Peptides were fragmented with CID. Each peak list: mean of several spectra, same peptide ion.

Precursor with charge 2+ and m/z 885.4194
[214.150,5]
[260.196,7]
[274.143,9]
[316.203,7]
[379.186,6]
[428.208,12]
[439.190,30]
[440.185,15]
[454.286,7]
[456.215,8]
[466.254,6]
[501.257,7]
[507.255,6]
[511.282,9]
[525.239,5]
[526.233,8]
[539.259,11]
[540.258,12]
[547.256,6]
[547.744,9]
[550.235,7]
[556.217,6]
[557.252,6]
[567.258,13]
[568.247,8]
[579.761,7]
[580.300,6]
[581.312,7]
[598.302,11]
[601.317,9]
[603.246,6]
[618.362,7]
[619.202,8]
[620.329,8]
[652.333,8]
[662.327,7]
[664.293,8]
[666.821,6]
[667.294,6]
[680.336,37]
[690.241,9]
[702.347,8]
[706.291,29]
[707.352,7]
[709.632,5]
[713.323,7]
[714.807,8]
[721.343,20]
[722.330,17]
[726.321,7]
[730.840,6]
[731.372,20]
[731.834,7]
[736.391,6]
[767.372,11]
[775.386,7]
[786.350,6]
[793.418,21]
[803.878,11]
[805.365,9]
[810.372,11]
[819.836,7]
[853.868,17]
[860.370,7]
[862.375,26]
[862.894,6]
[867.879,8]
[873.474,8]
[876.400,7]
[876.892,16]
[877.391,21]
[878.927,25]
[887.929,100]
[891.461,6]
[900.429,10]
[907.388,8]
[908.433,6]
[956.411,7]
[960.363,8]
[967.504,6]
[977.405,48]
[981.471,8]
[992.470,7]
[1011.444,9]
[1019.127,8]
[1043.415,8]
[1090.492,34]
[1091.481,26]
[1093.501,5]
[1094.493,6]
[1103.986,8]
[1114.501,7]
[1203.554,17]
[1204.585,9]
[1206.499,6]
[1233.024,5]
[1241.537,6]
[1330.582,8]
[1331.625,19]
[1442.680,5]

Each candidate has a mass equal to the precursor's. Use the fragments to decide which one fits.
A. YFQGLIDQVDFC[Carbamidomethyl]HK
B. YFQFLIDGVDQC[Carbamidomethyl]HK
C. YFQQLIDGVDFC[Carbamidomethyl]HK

Answer: C (YFQQLIDGVDFC[Carbamidomethyl]HK). b and y ions with a match: 5 for A, 4 for B and 13 for C.

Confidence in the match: 99%
Explained peaks:
y_5+ 706.291
y_6+ +V 805.365
y_7+ +G 862.375
y_8+ +D 977.405
y_9+ +I 1090.492
y_10+ +L 1203.554
y_11+ +Q 1331.625
y_13++ +FQ 803.878
b_3+ +YFQ 439.190
b_4+ +Q 567.258
b_5+ +L 680.336
b_6+ +I 793.418
b_7+ +D 908.433
y_8-NH3+ 960.363
y_12-NH3+ 1442.680
y_12-H2O++ 721.343
b_4-NH3+ 550.235
b_5-H2O+ 662.327
b_6-H2O+ 775.386
a_4+ 539.259
a_5+ 652.333
prec-H2O++ 876.400
prec-NH3++ 876.892
prec-NH3++ isotope 877.391
y_9+ isotope 1091.481